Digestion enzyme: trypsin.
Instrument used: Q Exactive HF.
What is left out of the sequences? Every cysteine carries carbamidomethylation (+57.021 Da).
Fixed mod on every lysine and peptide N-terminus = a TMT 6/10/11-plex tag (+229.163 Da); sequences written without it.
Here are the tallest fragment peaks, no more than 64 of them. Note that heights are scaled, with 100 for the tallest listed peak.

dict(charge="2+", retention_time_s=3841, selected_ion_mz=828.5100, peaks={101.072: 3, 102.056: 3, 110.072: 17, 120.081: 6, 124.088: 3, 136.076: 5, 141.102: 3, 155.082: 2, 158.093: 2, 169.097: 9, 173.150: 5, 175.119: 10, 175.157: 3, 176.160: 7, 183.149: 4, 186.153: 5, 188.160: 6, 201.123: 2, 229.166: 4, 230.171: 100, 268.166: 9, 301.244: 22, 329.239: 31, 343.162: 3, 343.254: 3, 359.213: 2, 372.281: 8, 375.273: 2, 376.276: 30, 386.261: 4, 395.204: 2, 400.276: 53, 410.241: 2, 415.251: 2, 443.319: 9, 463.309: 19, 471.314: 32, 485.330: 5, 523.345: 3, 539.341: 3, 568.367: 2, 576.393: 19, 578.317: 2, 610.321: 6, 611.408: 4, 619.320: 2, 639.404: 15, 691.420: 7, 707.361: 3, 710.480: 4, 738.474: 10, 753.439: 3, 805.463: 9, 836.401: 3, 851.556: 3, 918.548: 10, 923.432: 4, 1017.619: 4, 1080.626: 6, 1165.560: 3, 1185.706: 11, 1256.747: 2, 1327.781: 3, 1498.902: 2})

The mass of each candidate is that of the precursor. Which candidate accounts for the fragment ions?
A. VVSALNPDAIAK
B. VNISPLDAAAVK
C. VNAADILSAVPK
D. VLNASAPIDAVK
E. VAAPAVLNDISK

E: VAAPAVLNDISK.

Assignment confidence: confident, 99%
Explained peaks: int. AP-CO 141.102, int. AP 169.097, int. IS 201.123, intact tag 230.171, int. PAV 268.166, a(1) 301.244, b(1) 329.239, int. LND 343.162, a(2) 372.281, y(1) 376.276, b(2) 400.276, a(3) 443.319, y(2) 463.309, b(3) 471.314, b(4) 568.367, y(3) 576.393, int. PAVLND 610.321, a(5) 611.408, b(5) 639.404, y(4) 691.420, a(6) 710.480, b(6) 738.474, y(5) 805.463, b(7) 851.556, y(6) 918.548, y(7) 1017.619, b(9) 1080.626, y(9) 1185.706, y(10) 1256.747, y(11) 1327.781